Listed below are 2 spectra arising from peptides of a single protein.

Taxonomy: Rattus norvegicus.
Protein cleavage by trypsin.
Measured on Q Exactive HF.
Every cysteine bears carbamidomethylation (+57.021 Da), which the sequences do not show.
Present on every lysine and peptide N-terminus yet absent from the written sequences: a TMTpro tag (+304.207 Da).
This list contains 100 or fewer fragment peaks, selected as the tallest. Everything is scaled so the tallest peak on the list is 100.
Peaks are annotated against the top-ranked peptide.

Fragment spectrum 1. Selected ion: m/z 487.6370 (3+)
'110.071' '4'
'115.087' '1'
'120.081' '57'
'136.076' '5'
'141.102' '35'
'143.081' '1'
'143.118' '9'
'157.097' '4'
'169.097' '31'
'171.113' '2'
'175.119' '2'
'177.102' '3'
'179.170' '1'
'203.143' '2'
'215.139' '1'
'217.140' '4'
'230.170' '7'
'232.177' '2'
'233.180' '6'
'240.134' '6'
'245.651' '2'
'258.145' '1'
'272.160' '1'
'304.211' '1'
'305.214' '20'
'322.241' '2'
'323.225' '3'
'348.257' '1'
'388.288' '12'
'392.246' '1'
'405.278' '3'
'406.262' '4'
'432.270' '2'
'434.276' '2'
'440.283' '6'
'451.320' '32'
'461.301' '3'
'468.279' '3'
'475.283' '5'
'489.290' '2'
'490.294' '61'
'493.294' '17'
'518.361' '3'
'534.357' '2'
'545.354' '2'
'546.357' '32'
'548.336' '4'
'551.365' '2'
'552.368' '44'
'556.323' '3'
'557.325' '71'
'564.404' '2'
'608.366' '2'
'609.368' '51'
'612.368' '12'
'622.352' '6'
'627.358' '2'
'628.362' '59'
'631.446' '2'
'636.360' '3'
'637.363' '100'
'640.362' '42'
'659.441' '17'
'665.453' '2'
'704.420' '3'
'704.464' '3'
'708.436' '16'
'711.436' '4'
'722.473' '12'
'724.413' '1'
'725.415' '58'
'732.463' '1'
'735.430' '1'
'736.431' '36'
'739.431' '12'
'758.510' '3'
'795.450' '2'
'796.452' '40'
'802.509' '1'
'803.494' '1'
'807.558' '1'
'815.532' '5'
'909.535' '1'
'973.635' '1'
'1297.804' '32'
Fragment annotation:
- y1 +K, 451.32
- y2 +T, 552.37
- y3 +I, 665.45
- y4 +G, 722.47
- b1 +T, 406.26
- b2 +S, 493.29
- b3 +F, 640.36
- b4 +V, 739.43
- b5 +G, 796.45
- b6 +I, 909.54
- y2-H2O, 534.36
- y4-H2O, 704.46
- b2-H2O, 475.28
- b3-H2O, 622.35
- a3, 612.37
- a4, 711.44
- internal GIT, 272.16
- imm(F), 120.08
- tag ion, 305.21
Best hit: TSFVGITK - 0.99

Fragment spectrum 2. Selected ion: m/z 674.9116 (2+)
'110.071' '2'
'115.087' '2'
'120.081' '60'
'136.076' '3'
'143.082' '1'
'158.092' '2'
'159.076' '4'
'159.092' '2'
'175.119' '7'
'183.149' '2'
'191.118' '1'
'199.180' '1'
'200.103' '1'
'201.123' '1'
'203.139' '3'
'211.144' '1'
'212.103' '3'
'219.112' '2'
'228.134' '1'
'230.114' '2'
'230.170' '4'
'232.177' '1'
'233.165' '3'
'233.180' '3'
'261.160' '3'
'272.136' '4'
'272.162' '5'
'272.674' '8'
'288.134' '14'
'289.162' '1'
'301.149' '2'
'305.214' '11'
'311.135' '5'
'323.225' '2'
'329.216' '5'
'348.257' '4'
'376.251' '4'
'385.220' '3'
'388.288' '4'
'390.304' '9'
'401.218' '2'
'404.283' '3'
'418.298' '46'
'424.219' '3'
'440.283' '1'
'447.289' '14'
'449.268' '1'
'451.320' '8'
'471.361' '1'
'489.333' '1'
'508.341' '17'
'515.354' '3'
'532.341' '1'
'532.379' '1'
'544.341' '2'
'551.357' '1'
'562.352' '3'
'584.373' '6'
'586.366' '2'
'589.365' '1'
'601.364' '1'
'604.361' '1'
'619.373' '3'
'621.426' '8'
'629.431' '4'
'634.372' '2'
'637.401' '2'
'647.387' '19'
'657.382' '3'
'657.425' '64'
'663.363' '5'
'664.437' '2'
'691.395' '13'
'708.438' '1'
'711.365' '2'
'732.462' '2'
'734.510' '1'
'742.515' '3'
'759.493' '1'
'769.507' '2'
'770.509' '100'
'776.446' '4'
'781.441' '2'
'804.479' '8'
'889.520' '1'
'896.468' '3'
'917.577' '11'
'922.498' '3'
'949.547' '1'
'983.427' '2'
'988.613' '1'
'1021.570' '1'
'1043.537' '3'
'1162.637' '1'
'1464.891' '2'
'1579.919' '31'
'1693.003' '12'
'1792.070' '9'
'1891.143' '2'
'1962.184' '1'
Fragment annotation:
- y2 +AL, 203.14
- b1 +A, 376.25
- b2 +A, 447.29
- b3 +P, 544.34
- b4 +I, 657.43
- b5 +L, 770.51
- b6 +F, 917.58
- b7 +A, 988.61
- a1, 348.26
- a4, 629.43
- a5, 742.52
- internal AA-CO, 115.09
- internal AA, 143.08
- internal AS, 159.08
- internal PI-CO, 183.15
- internal FA-CO, 191.12
- internal PI, 211.14
- internal ASA-H2O, 212.10
- internal FA, 219.11
- internal ASA, 230.11
- internal LF-CO, 233.17
- internal LF, 261.16
- internal ASAA, 301.15
- imm(F), 120.08
- tag ion, 305.21
Best hit: AAPILFASAAL - 0.99

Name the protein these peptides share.
Synaptic vesicle glycoprotein 2A (Sv2a, Q02563).

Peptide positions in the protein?
TSFVGITK (705-712), AAPILFASAAL (713-723).

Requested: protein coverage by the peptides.
The peptides include 19 of the 742 residues of the protein (3%).